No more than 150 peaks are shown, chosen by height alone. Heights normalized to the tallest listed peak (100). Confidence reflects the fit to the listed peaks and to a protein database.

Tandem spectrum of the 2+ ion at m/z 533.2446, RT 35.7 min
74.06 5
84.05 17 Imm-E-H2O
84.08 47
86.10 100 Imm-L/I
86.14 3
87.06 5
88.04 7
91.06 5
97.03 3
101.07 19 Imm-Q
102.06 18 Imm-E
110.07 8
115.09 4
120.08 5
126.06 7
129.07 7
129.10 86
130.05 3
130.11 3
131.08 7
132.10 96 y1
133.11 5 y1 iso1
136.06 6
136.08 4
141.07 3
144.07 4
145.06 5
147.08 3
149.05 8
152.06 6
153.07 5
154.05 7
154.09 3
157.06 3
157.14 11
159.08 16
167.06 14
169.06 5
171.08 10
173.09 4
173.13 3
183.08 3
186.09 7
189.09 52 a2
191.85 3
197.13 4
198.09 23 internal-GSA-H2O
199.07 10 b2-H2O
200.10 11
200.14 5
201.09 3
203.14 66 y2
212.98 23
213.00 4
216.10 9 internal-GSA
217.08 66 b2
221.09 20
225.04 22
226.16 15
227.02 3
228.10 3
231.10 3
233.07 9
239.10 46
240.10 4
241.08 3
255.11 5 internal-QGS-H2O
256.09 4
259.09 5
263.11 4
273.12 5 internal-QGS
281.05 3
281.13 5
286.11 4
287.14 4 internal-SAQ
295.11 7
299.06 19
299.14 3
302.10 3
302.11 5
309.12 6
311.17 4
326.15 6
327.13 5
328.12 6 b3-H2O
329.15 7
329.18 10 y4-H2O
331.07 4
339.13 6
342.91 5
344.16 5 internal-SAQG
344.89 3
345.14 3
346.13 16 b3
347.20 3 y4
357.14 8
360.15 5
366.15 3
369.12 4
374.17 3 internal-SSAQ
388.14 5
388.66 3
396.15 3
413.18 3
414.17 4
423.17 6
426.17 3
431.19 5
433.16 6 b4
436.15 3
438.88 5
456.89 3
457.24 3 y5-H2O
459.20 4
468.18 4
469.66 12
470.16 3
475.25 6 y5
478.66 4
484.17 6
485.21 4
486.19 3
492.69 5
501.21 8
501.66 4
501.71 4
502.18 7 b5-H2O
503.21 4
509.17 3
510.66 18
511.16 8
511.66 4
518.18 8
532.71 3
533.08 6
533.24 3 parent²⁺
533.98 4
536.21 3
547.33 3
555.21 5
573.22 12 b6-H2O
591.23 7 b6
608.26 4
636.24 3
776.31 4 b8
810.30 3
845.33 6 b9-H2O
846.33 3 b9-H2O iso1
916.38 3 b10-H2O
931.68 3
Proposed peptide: SEESSAQGSAL, 99%
Chemical formula: C41H68N12O21
Calculated monoisotopic mass: 1064.4622 Da
Mass error: +11.7 ppm
Share of listed intensity explained: 42%
Bond coverage: 8 of 10
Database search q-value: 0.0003
Organism: Homo sapiens
Order taken from the database: S1-E2, S5-A6

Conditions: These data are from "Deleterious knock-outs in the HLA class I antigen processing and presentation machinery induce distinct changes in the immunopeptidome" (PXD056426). Sample organism: Homo sapiens. Which protease was used? None; the peptides were measured undigested. Data were collected with HCD fragmentation on Q Exactive HF.